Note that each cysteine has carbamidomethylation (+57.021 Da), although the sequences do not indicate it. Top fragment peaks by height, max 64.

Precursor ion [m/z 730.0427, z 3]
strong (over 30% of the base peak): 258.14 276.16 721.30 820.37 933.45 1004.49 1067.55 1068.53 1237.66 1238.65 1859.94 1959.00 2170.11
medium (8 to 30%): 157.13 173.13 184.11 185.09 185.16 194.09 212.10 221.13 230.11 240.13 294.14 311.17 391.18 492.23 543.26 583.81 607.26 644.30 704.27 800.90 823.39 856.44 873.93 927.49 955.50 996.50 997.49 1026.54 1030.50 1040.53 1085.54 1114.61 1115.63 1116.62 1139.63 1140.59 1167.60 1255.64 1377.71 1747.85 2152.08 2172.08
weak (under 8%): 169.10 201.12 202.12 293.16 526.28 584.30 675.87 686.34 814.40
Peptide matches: {"QTVLTGREEAVAIVNDTDEK": "high, 99%"}
Elemental formula: C91H154N26O36 | Calculated mass: 2187.1019 Da | Bonds covered: 13 of 19 | Organism: Verticillium dahliae
What each peak is:
820.37 y7
721.30 y6
1959.00 y18
1068.53 b10-NH3
1004.49 y9
933.45 y8
1238.65 b12-NH3
1859.94 y17
1237.66 b12-H2O
1067.55 b10-H2O
276.16 y2
258.14 y2-H2O
492.23 y4
997.49 b9-NH3
212.10 b2-H2O
873.93 y16^2
311.17 b3-H2O
607.26 y5
1255.64 b12
1085.54 b10
230.11 b2
1167.60 b11-NH3
583.81 b11-H2O^2
996.50 b9-H2O
823.39 y15^2
391.18 y3
173.13 internal TV-CO
704.27 y6-NH3
814.40 y15-H2O^2
202.12 a2
584.30 b11-NH3^2
526.28 b5-NH3
675.87 b13-H2O^2
201.12 internal TV

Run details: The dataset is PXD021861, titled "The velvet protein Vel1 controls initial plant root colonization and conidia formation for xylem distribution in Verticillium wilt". Organism(s): Verticillium dahliae JR2. Sample details: strain: JR2; material: mycelium; medium: potato dextrose medium; time: 72 h growth; extract: GFP-Trap affinity pull-down. The digesting enzyme was trypsin. Note that the instrument was Q Exactive HF. Fragment m/z values are singly charged equivalents where a charge could be assigned, and as recorded otherwise.